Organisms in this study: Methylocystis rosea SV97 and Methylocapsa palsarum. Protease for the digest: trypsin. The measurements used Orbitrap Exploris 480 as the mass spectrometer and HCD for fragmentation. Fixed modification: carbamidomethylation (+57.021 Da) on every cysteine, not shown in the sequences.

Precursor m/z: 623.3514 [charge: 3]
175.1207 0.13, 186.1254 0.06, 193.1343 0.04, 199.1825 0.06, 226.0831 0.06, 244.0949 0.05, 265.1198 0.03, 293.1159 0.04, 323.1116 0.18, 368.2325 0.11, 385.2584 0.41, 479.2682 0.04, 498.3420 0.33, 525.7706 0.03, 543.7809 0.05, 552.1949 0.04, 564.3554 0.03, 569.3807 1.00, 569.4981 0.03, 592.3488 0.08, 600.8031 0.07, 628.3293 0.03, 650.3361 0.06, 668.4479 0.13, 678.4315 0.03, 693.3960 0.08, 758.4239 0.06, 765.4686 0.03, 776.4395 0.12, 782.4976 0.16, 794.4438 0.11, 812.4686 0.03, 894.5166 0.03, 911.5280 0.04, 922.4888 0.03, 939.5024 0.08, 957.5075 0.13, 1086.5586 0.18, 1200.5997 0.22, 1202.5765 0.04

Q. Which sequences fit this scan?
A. LLDHLTTYENVALPLR
P(correct): 99%

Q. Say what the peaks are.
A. y5 at 569.3807; y3 at 385.2584; y4 at 498.3420; b10 at 1200.5997; b9 at 1086.5586; y7 at 782.4976; y1 at 175.1207; b8 at 957.5075; y6 at 668.4479; b7-H2O at 776.4395; b7 at 794.4438; y3-NH3 at 368.2325; b6 at 693.3960; b5 at 592.3488; b8-H2O at 939.5024; b10(2+) at 600.8031; b11(2+) at 650.3361; internal-EN-H2O at 226.0831; a2 at 199.1825; b9(2+) at 543.7809; internal-EN at 244.0949; y3(2+) at 193.1343; y8 at 911.5280; internal-YE at 293.1159; b4 at 479.2682; internal-TY at 265.1198; y7-NH3 at 765.4686; a5 at 564.3554; y8-NH3 at 894.5166

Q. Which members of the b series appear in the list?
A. b4, b5, b6, b7, b8, b9, b10 and b11.

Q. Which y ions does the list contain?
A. y1, y3, y4, y5, y6, y7 and y8.